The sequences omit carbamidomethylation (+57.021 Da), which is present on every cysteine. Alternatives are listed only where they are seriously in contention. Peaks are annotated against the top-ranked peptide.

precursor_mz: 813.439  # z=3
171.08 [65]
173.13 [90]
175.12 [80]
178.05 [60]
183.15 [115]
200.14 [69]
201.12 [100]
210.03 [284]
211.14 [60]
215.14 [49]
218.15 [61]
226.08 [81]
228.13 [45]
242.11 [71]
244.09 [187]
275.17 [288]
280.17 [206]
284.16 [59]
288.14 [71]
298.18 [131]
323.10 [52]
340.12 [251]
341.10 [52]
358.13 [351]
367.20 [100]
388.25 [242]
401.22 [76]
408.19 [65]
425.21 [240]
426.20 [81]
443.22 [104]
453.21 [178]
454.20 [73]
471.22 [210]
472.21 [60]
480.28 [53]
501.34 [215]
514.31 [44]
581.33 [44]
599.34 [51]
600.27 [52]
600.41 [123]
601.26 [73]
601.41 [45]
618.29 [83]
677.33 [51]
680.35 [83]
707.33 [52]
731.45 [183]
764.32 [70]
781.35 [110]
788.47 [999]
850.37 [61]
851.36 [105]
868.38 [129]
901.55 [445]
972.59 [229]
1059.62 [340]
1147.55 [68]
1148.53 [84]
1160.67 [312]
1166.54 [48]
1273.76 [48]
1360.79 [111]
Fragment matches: 218.15 y2 +AK, 275.17 y3 +G, 388.25 y4 +L, 501.34 y5 +L, 600.41 y6 +V, 731.45 y7 +M, 788.47 y8 +G, 901.55 y9 +L, 972.59 y10 +A, 1059.62 y11 +S, 1160.67 y12 +T, 1273.76 y13 +I, 1360.79 y14 +S, 244.09 b2 +EN, 358.13 b3 +N, 471.22 b4 +I, 618.29 b5 +F, 781.35 b6 +Y, 868.38 b7 +S, 200.14 y2-H2O, 201.12 y2-NH3, 226.08 b2-H2O, 340.12 b3-H2O, 453.21 b4-H2O, 454.20 b4-NH3, 601.26 b5-NH3, 764.32 b6-NH3, 850.37 b7-H2O, 851.36 b7-NH3, 1147.55 b10-H2O, 1148.53 b10-NH3, 443.22 a4, 183.15 internal-PI-CO, 211.14 internal-PI, 215.14 internal-IT, 228.13 internal-NI, 280.17 internal-SPI-H2O, 288.14 internal-GMV, 298.18 internal-SPI, 401.22 internal-LGMV, 599.34 internal-PISITS
Best candidate: ENNIFYSPISITSALGMVLLGAK (prob. 99%)
Formula: C111H180N26O33S
Calculated monoisotopic mass: 2437.2927 Da
Matched intensity: 79%
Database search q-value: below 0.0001
Precursor neutral mass: 2437.295 Da

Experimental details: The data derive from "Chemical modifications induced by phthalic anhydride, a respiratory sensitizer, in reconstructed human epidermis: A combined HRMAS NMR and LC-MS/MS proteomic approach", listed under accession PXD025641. Taxonomy: Homo sapiens. Conditions of this sample: material: reconstructed human epidermis. Proteolysis was carried out with trypsin. Acquisition was done on Q Exactive HF.